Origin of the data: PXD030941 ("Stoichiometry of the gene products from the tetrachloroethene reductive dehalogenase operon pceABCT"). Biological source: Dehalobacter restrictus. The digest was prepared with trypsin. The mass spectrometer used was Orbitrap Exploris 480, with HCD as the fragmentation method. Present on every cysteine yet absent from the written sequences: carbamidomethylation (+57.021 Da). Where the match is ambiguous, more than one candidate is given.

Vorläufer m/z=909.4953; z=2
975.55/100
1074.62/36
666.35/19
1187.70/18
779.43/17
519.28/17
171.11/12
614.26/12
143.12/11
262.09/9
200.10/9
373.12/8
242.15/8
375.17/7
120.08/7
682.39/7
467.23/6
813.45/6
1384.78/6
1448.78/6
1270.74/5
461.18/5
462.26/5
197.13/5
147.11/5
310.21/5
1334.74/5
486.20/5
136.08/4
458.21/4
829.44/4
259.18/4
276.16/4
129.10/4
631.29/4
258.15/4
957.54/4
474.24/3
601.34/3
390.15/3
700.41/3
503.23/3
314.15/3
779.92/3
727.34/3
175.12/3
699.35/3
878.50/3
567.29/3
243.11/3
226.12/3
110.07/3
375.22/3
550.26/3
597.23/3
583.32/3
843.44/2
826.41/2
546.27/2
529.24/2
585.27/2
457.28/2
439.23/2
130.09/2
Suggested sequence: GLAQNM(+15.99)IVPVLFGSVEK, probability 99%
Modified residues: oxidation on M6 | Formula: C82H136N20O24S | Precursor error: +0.2 ppm | Intensity explained: 84% | Species: Dehalobacter restrictus | Neutral mass: 1816.976 Da
Peak identities: 120.08 (immonium F) | 129.10 (y(1)-H2O) | 130.09 (y(1)-NH3) | 143.12 (a(2)) | 147.11 (y(1)) | 171.11 (b(2)) | 197.13 (int. VP) | 200.10 (int. AQ) | 242.15 (b(3)) | 243.11 (int. QN) | 258.15 (y(2)-H2O) | 262.09 (int. NM(+15.99)) | 276.16 (y(2)) | 310.21 (int. IVP) | 314.15 (int. AQN) | 375.17 (int. NM(+15.99)I) | 375.22 (y(3)) | 390.15 (int. QNM(+15.99)) | 457.28 (int. PVLF) | 461.18 (int. AQNM(+15.99)) | 462.26 (y(4)) | 467.23 (b(5)-NH3) | 474.24 (int. NM(+15.99)IV) | 503.23 (int. QNM(+15.99)I) | 519.28 (y(5)) | 567.29 (b(6)-CH4SO) | 601.34 (int. PVLFGS) | 614.26 (b(6)-NH3) | 631.29 (b(6)) | 666.35 (y(6)) | 727.34 (b(7)-NH3) | 779.43 (y(7)) | 779.92 (y(14)-H2O++) | 826.41 (b(8)-NH3) | 843.44 (b(8)) | 878.50 (y(8)) | 957.54 (y(9)-H2O) | 975.55 (y(9)) | 1074.62 (y(10)) | 1187.70 (y(11)) | 1270.74 (y(12)-CH4SO) | 1334.74 (y(12)) | 1384.78 (y(13)-CH4SO) | 1448.78 (y(13))